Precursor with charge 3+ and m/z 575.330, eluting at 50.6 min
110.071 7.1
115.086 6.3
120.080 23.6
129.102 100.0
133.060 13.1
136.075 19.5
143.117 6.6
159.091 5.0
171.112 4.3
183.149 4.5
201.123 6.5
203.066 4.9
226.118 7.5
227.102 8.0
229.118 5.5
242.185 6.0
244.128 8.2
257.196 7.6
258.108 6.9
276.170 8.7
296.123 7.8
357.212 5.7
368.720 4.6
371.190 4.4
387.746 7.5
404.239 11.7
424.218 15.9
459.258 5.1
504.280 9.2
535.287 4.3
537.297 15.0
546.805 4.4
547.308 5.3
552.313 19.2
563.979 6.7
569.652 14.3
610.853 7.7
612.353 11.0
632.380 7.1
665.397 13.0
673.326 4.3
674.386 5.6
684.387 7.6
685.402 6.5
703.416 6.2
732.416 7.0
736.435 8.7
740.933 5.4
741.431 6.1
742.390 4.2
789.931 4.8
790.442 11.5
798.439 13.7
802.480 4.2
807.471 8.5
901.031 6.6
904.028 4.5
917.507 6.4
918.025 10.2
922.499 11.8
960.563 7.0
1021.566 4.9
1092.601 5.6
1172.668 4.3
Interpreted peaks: 120.08 is imm F | 133.06 is y1 | 136.08 is imm Y | 143.12 is int AV-CO | 171.11 is int AV | 201.12 is int DL-CO | 226.12 is b2-H2O | 227.10 is b2-NH3 | 229.12 is int DL | 242.19 is int LK | 244.13 is b2 | 257.20 is int KK | 258.11 is int DAA | 276.17 is int FK | 296.12 is y2 | 357.21 is b3 | 368.72 is y6^2 | 371.19 is int DAAL | 404.24 is y7^2 | 424.22 is y3 | 459.26 is b8^2 | 504.28 is b4 | 535.29 is y4-NH3 | 546.81 is y10^2 | 547.31 is y10^2+i | 552.31 is y4 | 569.65 is precursor-NH3^3 | 610.85 is y11^2 | 632.38 is b5 | 665.40 is y5 | 684.39 is y12^2 | 685.40 is b6-H2O | 703.42 is b6 | 732.42 is y13-NH3^2 | 736.44 is y6 | 740.93 is y13^2 | 741.43 is y13^2+i | 789.93 is y14-NH3^2 | 790.44 is y7-NH3 | 798.44 is y14^2 | 802.48 is b7 | 807.47 is y7 | 917.51 is b8 | 922.50 is y8 | 1021.57 is y9 | 1092.60 is y10 | 1172.67 is b11
Rank 1: KDLFKAVDAALKKYN (0.99)
Share of listed intensity explained: 65%
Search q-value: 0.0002
Species: Homo sapiens
Neutral mass: 1722.968 Da

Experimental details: Sample origin: Homo sapiens. Sample conditions: material: tumor tissue; clinical group: clear cell renal cell carcinoma; extract: HLA class II peptides (Tü39 and L243 immunoprecipitation). Data were acquired on peptides that had not been treated with a protease. Fragmentation by HCD; spectra measured on LTQ Orbitrap.